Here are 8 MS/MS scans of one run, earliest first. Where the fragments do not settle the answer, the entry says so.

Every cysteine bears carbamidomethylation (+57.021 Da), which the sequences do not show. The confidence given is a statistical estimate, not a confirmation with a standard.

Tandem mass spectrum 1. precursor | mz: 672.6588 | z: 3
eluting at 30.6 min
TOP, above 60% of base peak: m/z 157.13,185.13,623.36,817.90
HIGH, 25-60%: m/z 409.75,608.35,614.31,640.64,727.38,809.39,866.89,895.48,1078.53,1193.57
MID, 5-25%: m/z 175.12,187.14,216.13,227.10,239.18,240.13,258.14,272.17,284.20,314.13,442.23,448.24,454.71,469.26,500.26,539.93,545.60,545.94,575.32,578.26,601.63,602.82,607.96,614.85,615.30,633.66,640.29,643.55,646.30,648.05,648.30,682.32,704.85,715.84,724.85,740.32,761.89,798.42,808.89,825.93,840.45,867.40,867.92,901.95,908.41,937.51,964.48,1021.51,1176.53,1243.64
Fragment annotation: 157.13 (a2), 175.12 (y1), 185.13 (b2), 227.10 (int. PE), 272.17 (y2), 284.20 (b3), 448.24 (y8 2+), 500.26 (y4), 578.26 (y16 3+), 614.31 (y5), 704.85 (y14-H3PO4 2+), 727.38 (y6), 798.42 (y7), 817.90 (y16-H3PO4 2+), 866.89 (y16 2+), 895.48 (y8), 1021.51 (y10-H2O), 1078.53 (y11-H2O), 1193.57 (y12-H2O)
Possible peptides:
- AIVPES(+79.97)KN(+0.98)GGSPALNNNPR (confidence 0.90)
Theoretical neutral mass: 2014.9473 Da; Cleavages seen: 9 of 18; Order not fixed by the main ion series: A1-I2, P4-S11

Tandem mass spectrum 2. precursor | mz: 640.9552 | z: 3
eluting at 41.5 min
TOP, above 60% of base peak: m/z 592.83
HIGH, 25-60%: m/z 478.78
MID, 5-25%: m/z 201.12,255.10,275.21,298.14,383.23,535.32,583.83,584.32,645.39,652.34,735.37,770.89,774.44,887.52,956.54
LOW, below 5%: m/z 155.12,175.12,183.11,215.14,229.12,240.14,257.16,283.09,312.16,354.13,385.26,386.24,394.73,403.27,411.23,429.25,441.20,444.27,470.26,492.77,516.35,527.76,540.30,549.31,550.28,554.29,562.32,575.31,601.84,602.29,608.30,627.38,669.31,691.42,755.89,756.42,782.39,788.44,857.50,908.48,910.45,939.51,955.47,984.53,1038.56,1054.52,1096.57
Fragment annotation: 175.12 (y1), 183.11 (b2-H3PO4), 298.14 (b3-H3PO4), 411.23 (b4-H3PO4), 478.78 (y8-H3PO4 2+), 527.76 (y8 2+), 774.44 (y6), 955.47 (y7), 956.54 (y8-H3PO4), 1054.52 (y8)
Possible peptides:
- T(+79.97)VDIYGHVT(+79.97)LMRAQR isolated at M+1 (confidence 0.45)
- TVDIY(+79.97)GHVT(+79.97)LMRAQR isolated at M+1 (confidence 0.40)
These differ only in where the modification sits.

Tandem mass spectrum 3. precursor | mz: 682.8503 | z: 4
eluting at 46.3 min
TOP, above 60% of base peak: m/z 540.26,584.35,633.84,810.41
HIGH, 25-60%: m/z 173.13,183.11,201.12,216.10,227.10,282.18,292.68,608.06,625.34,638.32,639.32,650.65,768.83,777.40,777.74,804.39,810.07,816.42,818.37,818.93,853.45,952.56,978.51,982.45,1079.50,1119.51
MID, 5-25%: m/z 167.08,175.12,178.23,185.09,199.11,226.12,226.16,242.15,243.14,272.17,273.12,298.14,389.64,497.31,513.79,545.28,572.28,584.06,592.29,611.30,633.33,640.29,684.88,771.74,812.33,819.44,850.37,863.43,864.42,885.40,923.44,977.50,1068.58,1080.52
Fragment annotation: 173.13 (a2), 175.12 (y1), 183.11 (b2-H2O), 201.12 (b2), 272.17 (y2), 282.18 (b3-H2O), 292.68 (y5 2+), 298.14 (int. PEA), 584.35 (y5), 810.07 (y23 3+), 810.41 (y23 3+ iso1), 818.93 (y16 2+), 853.45 (y17-H3PO4 2+), 952.56 (y9)
Possible peptides:
- VTVPEAQAKS(+79.97)PTAGDKDGPTLPSKPR isolated at M+1 (confidence 0.75)
- VTVPEAQAKSPT(+79.97)AGDKDGPTLPSKPR isolated at M+1 (confidence 0.10)
These differ only in where the modification sits.

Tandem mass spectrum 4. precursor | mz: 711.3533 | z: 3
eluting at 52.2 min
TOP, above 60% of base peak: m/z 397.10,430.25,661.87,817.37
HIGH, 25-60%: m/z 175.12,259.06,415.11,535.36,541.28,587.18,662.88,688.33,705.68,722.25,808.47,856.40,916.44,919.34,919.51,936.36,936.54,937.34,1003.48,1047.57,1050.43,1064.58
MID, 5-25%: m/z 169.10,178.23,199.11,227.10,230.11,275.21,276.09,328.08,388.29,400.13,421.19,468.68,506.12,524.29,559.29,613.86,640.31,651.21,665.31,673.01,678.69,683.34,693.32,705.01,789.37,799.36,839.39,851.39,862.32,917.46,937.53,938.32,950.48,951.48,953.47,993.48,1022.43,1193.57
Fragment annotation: 230.11 (int. AAS), 275.21 (y2), 388.29 (y3), 421.19 (int. CLF), 468.68 (b9-H2O 2+), 524.29 (y8-NH3 2+), 535.36 (y4), 651.21 (b5-NH3), 693.32 (b13-H3PO4 2+), 705.01 (parent-H2O 3+), 722.25 (b6-NH3), 799.36 (b8-H3PO4), 808.47 (y6), 856.40 (b9-H3PO4), 919.51 (y7-NH3), 936.36 (b9-H2O), 936.54 (y7), 937.34 (b9-NH3), 993.48 (y17-NH3 2+), 1047.57 (y8-NH3), 1050.43 (b10-NH3), 1064.58 (y8)
Possible peptides:
- QRSS(+79.97)EAASGIQQCLFLKK isolated at M+1 (confidence 0.55)
- QRS(+79.97)SEAASGIQQCLFLKK isolated at M+1 (confidence 0.45)
These differ only in where the modification sits.

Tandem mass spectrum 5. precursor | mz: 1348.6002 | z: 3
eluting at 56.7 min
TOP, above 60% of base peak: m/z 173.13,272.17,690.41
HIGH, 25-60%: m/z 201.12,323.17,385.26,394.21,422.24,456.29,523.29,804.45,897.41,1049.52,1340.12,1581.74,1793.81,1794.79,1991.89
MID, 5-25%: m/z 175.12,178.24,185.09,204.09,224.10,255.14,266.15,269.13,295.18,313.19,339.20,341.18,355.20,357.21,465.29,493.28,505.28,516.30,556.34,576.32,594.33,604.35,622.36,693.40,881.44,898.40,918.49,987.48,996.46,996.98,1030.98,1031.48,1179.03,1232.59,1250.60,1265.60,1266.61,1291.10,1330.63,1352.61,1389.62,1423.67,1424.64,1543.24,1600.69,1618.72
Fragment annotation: 173.13 (a2), 175.12 (y1), 185.09 (int. PS), 201.12 (b2), 255.14 (y2-NH3), 269.13 (int. PGN), 272.17 (y2), 339.20 (b4-H2O), 341.18 (int. VGPS), 355.20 (int. PSVA), 357.21 (b4), 385.26 (y3), 394.21 (y7-NH3 2+), 456.29 (y4), 523.29 (b6-H2O), 576.32 (y5-NH3), 622.36 (b7-H2O), 690.41 (y6), 693.40 (b8-H2O), 804.45 (y7), 897.41 (y17 2+), 918.49 (y8), 996.46 (y19 2+), 1030.98 (y20-H3PO4 2+), 1031.48 (y20-H3PO4 2+ iso1), 1049.52 (y9), 1179.03 (y22 2+), 1265.60 (y11), 1266.61 (y11 iso1), 1352.61 (y12), 1423.67 (y13), 1581.74 (y15), 1793.81 (y17), 1794.79 (y36-H3PO4 2+), 1991.89 (y19)
Possible peptides:
- TVVGPSVAPGNTAPS(+79.97)PSSPTS(+79.97)PTPDGTASSEMNNPHAIPR isolated at M+1 (confidence 0.30)
- TVVGPS(+79.97)VAPGNTAPSPSSPTS(+79.97)PTPDGTASSEMNNPHAIPR isolated at M+1 (confidence 0.15)
- TVVGPSVAPGNT(+79.97)APSPSSPTS(+79.97)PTPDGTASSEMNNPHAIPR isolated at M+1 (confidence 0.15)
- TVVGPSVAPGNTAPSPSS(+79.97)PTS(+79.97)PTPDGTASSEMNNPHAIPR isolated at M+1 (confidence 0.10)
These differ only in where the modification sits.

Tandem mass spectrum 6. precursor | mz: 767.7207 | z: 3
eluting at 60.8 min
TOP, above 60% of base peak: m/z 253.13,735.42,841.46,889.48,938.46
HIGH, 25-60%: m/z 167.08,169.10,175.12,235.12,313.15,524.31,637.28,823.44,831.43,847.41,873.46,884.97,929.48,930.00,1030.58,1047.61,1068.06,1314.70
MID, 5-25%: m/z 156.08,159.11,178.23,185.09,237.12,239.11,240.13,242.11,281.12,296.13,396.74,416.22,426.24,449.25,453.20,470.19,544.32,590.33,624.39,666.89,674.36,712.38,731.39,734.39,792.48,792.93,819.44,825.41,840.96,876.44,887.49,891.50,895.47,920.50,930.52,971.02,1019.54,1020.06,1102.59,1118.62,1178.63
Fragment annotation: 167.08 (b2-H2O), 175.12 (y1), 185.09 (b2), 240.13 (int. APA), 396.74 (y7 2+), 524.31 (y10 2+), 624.39 (y5), 666.89 (y13 2+), 735.42 (y14 2+), 792.48 (y7), 840.96 (y16 2+), 1030.58 (y10-NH3), 1047.61 (y10), 1118.62 (y11)
Possible peptides:
- PSPTAS(+79.97)PNHTLAPASPAPVRPR (confidence 0.55)
- PS(+79.97)PTASPNHTLAPASPAPVRPR (confidence 0.25)
- PSPT(+79.97)ASPNHTLAPASPAPVRPR (confidence 0.10)
These differ only in where the modification sits.

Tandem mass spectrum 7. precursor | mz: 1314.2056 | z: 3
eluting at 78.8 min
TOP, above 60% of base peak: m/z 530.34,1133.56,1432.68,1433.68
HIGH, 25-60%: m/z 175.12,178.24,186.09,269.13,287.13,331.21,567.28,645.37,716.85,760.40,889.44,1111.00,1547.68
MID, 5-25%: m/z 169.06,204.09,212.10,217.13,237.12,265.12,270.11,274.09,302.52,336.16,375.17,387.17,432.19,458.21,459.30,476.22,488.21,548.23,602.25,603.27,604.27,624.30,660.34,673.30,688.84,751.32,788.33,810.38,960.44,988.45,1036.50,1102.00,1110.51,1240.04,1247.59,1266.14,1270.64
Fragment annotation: 169.06 (b2-NH3), 175.12 (y1), 186.09 (b2), 212.10 (int. NP), 237.12 (int. TY-CO), 265.12 (int. TY), 269.13 (b3-H2O), 270.11 (b3-NH3), 287.13 (b3), 331.21 (y3), 336.16 (int. TYA), 432.19 (b4-H2O), 459.30 (y4), 488.21 (int. ATEW), 530.34 (y5), 567.28 (y10 2+), 602.25 (int. PFGGNE), 604.27 (b6-H2O), 624.30 (y11 2+), 645.37 (y6), 716.85 (y14 2+), 751.32 (b7), 760.40 (y7), 889.44 (y8), 988.45 (y20 2+), 1036.50 (y9), 1102.00 (y22-NH3 2+), 1110.51 (y22 2+), 1111.00 (y22 2+ iso1), 1133.56 (y10), 1247.59 (y11), 1432.68 (y14), 1433.68 (y14 iso1)
Possible peptides:
- GQTYATEWS(+79.97)DDESGNPFGGNEAN(+0.98)GGANPFEDDAKGVR (confidence 0.85)
Theoretical neutral mass: 3939.5769 Da; Cleavages seen: 16 of 36; Order not fixed by the main ion series: G1-Q2, Y4-E7, W8-N15, P16-F17, G18-N23, G24-A26, G35-V36

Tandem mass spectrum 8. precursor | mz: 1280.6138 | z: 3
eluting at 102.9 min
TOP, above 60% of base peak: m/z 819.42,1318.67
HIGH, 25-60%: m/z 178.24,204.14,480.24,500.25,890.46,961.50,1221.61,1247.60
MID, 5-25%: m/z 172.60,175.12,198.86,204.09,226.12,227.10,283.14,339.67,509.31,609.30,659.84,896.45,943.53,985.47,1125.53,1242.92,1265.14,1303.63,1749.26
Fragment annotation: 204.14 (y2), 227.10 (int. PE), 283.14 (int. PGQ), 480.24 (y4), 509.31 (int. PGQLL), 659.84 (y12 2+), 819.42 (y7), 890.46 (y8), 961.50 (y9), 1221.61 (y11), 1247.60 (parent-H3PO4 3+), 1318.67 (y12)
Possible peptides:
- IADFGFSNLFTPGQLLKTWCGS(+79.97)PPYAAPELFEGK isolated at M+1 (confidence 0.25)
- IADFGFSNLFT(+79.97)PGQLLKTWCGSPPYAAPELFEGK isolated at M+1 (confidence 0.20)
- IADFGFSNLFTPGQLLKT(+79.97)WCGSPPYAAPELFEGK isolated at M+1 (confidence 0.05)
These differ only in where the modification sits.

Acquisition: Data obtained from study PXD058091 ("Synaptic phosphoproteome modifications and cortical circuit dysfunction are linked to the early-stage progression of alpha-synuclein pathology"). This one is from Mus musculus. Sample conditions: strain: C57; material: sensorimotor cortex homogenate; treatment: monomeric alpha-synuclein (control); time: 3 months post-injection; extract: phosphopeptide enrichment (PolyMAC). Cleaved with trypsin. Mass spectrometer Orbitrap Fusion Lumos, fragmentation HCD.